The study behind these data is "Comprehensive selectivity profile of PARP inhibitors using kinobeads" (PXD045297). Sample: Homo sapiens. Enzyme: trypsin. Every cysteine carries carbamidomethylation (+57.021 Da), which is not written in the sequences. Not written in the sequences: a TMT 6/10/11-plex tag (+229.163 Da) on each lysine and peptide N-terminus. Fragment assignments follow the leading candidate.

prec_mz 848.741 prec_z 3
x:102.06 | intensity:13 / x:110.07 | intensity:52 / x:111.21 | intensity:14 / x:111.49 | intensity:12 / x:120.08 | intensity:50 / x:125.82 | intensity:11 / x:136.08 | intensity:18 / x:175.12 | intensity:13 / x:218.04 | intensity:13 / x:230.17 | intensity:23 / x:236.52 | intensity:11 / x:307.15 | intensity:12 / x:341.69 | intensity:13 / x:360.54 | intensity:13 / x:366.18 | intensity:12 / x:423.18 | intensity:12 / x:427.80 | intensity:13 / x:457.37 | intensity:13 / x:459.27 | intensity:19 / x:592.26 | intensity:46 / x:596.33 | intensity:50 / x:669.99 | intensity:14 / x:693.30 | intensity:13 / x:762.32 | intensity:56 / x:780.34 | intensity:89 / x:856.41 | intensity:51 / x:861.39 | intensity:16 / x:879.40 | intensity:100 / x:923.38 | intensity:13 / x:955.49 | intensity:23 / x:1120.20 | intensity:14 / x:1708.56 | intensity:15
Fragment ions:
175.12	y(1) +R
459.27	y(4) +VQG
596.33	y(5) +H
856.41	y(7) +ME
955.49	y(8) +V
592.26	b(3) +CSD
693.30	b(4) +T
780.34	b(5) +S
879.40	b(6) +V
762.32	b(5)-H2O
861.39	b(6)-H2O
366.18	internal EHV
102.06	imm. E
110.07	imm. H
120.08	imm. F
136.08	imm. Y
230.17	whole tag
Candidate: CSDTSVIGTEFYVMEHVQGR (probable, 90%)
Mods: only the fixed ones | Formula: C106[13C]4H171N28[15N]O36S2 | Backbone bonds with an ion: 9 of 19 | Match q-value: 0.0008 | Precursor neutral mass: 2543.201 Da | Order not fixed by the main ion series: C1-D3, I7-Y12, M14-E15, V17-G19